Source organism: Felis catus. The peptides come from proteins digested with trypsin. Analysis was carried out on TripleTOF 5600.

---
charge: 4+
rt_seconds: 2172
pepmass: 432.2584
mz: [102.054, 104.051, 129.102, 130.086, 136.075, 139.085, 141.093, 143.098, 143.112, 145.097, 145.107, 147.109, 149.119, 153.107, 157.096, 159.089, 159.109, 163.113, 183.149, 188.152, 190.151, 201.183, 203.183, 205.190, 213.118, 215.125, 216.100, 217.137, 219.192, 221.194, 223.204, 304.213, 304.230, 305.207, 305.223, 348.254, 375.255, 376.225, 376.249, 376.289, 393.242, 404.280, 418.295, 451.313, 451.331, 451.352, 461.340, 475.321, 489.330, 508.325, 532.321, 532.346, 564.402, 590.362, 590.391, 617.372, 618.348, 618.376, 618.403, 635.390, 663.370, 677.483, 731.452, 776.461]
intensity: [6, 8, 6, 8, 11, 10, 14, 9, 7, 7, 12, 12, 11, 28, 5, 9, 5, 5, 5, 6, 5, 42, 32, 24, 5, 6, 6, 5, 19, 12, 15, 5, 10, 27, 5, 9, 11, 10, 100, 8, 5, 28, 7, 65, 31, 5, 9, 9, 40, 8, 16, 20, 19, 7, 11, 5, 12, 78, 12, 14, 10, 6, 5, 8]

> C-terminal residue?
Lysine [K].

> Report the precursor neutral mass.
Result 1725.004 Da; calc: (m/z − 1.00728) × 4.

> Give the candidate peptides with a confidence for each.
(itraq8)-VAGMLQSVQGK(itraq8) (98%)

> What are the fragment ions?
immonium M at 104.051, a1 at 376.289, b1 at 404.280, y1 at 451.313, b2 at 475.321, y7^2+ at 532.321, b3 at 532.346, b4 at 663.370, b5 at 776.461

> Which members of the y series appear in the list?
y1 and y7.

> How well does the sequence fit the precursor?
m/z (calc) = 432.2590; error = -1.4 ppm.

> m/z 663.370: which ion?
The ion at m/z 663.370 is b4, corresponding to the first 4 residues (VAGM), charge 1+.

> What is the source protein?
NADH-ubiquinone oxidoreductase 75 kDa subunit, mitochondrial (NDUFS1, A0ABI7ZB33), residues 290 to 300.